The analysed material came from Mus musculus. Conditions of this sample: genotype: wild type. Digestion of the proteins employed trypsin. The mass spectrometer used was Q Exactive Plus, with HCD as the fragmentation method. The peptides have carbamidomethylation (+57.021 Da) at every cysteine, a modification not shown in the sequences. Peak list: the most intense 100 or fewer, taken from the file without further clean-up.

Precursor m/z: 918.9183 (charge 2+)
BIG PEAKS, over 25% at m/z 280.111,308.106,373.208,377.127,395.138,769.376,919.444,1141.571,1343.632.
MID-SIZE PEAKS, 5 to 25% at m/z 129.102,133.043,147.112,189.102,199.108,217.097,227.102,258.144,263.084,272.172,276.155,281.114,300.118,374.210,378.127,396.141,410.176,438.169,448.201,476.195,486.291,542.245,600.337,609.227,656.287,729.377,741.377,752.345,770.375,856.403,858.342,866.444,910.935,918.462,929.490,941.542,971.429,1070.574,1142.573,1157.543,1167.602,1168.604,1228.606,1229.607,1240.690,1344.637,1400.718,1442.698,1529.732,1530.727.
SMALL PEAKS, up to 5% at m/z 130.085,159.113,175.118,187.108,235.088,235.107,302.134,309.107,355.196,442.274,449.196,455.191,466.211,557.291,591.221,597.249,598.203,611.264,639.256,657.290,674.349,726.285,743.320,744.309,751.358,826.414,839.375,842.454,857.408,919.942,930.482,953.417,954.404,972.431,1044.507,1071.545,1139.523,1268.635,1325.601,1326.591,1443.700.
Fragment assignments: 147.112 y1 +K, 276.155 y2 +E, 373.208 y3 +P, 486.291 y4 +I, 600.337 y5 +N, 729.377 y6 +E, 842.454 y7 +L, 929.490 y8 +S, 1141.571 y10 +PD, 1228.606 y11 +S, 1343.632 y12 +D, 1442.698 y13 +V, 1529.732 y14 +S, 308.106 b2 +CF, 395.138 b3 +S, 609.227 b5 +VD, 129.102 y1-H2O, 130.085 y1-NH3, 258.144 y2-H2O, 355.196 y3-H2O, 1326.591 y12-NH3, 377.127 b3-H2O, 476.195 b4-H2O, 591.221 b5-H2O, 133.043 a1, 280.111 a2, 159.113 internal SV-CO, 187.108 internal SV, 199.108 internal PE-CO, 217.097 internal FS-H2O, 227.102 internal PE, 235.107 internal FS, 300.118 internal DSP, 302.134 internal SVD, 542.245 internal PDSLE, 656.287 internal PDSLEN, 281.114 a2 iso1, 309.107 b2 iso1, 374.210 y3 iso1, 378.127 b3-H2O iso1, 396.141 b3 iso1, 657.290 internal PDSLEN iso1, 1142.573 y10 iso1, 1229.607 y11 iso1, 1344.637 y12 iso1, 1443.700 y13 iso1, 1530.727 y14 iso1
Top candidate: CFSVDSPDSLENIPEK
ID confidence: 99%
Chemical formula: C78H121N19O30S; Intensity explained: 66%; Backbone bonds with an ion: 13 of 15; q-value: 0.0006; Source protein: Rho-related GTP-binding protein RhoB (Rhob, P62746); Residues: 83-98; Taxon: Mus musculus; Neutral mass: 1835.822 Da; Termini: one end was not made by the enzyme; Stretches of unproven order: C1-F2, P7-D8